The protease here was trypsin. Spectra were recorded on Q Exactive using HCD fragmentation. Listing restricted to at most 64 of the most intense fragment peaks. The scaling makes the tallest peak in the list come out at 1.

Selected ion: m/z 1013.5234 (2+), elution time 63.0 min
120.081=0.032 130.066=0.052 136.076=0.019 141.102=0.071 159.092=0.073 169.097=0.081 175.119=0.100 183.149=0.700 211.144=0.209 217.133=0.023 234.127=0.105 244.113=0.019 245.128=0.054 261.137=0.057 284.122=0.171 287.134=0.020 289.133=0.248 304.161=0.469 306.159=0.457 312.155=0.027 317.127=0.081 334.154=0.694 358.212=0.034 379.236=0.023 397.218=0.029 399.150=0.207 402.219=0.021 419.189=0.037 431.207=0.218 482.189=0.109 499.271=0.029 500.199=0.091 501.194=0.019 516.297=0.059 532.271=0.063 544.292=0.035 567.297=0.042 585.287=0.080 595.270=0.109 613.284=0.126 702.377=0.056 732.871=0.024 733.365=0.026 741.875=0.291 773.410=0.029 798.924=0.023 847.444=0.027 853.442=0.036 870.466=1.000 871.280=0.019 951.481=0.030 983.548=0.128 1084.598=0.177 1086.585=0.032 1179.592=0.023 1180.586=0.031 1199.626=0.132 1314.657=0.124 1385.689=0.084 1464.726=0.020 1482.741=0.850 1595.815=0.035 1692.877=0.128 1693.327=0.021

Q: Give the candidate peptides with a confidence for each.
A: WFPIPADDTLPAGILDER (99%)

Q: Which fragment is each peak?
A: 120.081 [immonium F]; 141.102 [int(PA-CO)]; 159.092 [immonium W]; 169.097 [int(PA)]; 175.119 [y1]; 183.149 [int(PI-CO)]; 211.144 [int(PI)]; 217.133 [int(FP-CO)]; 245.128 [int(FP)]; 284.122 [int(PAD)]; 287.134 [y2-NH3]; 304.161 [y2]; 306.159 [a2]; 334.154 [b2]; 358.212 [int(FPI)]; 379.236 [int(PIPA)]; 399.150 [int(PADD)]; 419.189 [y3]; 431.207 [b3]; 500.199 [int(PADDT)]; 516.297 [a4]; 532.271 [y4]; 544.292 [b4]; 613.284 [int(PADDTL)]; 702.377 [y6]; 732.871 [y14-H2O²⁺]; 733.365 [y14-NH3²⁺]; 741.875 [y14²⁺]; 773.410 [y7]; 853.442 [y8-NH3]; 870.466 [y8]; 983.548 [y9]; 1084.598 [y10]; 1199.626 [y11]; 1314.657 [y12]; 1385.689 [y13]; 1464.726 [y14-H2O]; 1482.741 [y14]; 1595.815 [y15]; 1692.877 [y16]